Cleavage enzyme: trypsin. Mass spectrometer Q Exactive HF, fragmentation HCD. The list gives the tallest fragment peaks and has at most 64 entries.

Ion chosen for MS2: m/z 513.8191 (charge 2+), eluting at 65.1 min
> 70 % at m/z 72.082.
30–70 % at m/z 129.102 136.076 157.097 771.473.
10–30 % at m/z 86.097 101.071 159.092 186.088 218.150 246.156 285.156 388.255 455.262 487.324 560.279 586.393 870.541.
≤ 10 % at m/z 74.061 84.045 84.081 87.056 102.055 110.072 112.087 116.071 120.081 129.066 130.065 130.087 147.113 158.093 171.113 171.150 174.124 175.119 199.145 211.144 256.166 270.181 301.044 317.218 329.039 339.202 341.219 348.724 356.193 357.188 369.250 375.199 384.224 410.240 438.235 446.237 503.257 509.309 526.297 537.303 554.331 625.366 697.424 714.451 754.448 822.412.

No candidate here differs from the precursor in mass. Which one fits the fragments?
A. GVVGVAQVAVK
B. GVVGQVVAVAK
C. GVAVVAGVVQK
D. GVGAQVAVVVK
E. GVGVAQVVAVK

It's B: GVVGQVVAVAK.

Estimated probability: 99%
Marked peaks: y1 = 147.113 | y2 = 218.150 | y3 = 317.218 | y4 = 388.255 | y5 = 487.324 | y6 = 586.393 | y7 = 714.451 | y8 = 771.473 | y9 = 870.541 | b2 = 157.097 | b3 = 256.166 | y1-17 = 130.087 | y7-17 = 697.424 | y8-17 = 754.448 | a2 = 129.102 | internal-GQ-28 = 158.093 | internal-VA = 171.113 | internal-VV-28 = 171.150 | internal-GQ = 186.088 | internal-VV = 199.145 | internal-VVA = 270.181 | internal-VGQ = 285.156 | internal-VAVA = 341.219 | internal-VVAV = 369.250 | internal-VVGQ = 384.224 | immonium V = 72.082 | immonium Q-17 = 84.045 | immonium K-17 = 84.081 | immonium Q = 101.071